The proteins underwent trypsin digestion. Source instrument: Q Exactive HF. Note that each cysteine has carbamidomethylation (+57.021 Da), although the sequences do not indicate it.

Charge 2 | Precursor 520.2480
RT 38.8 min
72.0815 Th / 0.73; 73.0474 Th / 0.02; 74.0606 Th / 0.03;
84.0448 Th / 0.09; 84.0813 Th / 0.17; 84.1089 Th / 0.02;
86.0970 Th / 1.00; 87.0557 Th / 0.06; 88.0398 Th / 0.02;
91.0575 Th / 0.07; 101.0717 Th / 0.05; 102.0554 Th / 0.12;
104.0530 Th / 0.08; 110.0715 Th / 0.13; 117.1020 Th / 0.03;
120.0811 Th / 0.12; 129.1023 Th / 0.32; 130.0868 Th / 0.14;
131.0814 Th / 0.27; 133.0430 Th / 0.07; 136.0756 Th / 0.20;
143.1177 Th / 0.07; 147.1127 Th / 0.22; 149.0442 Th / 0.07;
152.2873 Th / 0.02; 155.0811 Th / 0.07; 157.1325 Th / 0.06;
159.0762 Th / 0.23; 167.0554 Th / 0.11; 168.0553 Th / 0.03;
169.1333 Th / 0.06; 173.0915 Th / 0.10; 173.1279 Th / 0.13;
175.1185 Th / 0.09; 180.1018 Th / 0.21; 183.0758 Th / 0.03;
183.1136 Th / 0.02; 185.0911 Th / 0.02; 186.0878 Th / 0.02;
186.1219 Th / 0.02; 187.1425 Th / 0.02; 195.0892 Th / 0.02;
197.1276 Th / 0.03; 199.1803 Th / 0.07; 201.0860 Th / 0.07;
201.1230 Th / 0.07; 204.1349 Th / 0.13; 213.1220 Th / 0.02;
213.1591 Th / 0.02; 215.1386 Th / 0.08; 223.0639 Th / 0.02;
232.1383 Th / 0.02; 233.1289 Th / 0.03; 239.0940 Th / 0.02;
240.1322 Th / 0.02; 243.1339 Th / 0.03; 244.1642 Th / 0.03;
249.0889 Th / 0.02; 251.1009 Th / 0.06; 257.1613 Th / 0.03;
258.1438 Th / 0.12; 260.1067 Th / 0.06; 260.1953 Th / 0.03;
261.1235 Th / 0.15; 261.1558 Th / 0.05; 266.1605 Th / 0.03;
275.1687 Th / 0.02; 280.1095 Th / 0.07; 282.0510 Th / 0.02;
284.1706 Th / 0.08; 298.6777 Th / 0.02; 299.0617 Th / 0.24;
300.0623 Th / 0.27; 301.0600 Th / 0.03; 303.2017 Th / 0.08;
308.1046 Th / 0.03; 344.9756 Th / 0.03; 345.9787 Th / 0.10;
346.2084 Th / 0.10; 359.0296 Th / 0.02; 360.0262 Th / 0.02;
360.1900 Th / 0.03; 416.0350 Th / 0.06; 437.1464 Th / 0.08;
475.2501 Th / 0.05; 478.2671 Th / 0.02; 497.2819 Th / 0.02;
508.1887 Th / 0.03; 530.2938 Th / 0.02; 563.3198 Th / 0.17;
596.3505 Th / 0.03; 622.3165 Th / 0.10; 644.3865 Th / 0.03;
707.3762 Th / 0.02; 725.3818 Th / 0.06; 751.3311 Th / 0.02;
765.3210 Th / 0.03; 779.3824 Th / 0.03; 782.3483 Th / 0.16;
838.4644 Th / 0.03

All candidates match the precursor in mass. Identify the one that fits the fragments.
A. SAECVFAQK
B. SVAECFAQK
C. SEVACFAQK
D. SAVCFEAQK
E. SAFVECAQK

Option: D; peptide: SAVCFEAQK. Match counts for b and y ions: 5 for A, 6 for B, 4 for C, 9 for D and 5 for E.

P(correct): 99%
Annotated peaks:
imm V: 72.0815
y1-H2O: 129.1023
a2: 131.0814
b2: 159.0762
y1: 147.1127
imm K-NH3: 84.0813
y6: 782.3483
y1-NH3: 130.0868
imm E: 102.0554
imm F: 120.0811
b3: 258.1438
y5: 622.3165
y3: 346.2084
imm E-H2O: 84.0448
internal CFE: 437.1464
imm C(cam): 133.0430
imm Q: 101.0717
y4: 475.2501
y2-H2O: 257.1613
internal CFEA: 508.1887
b7: 765.3210
y2: 275.1687
b3-H2O: 240.1322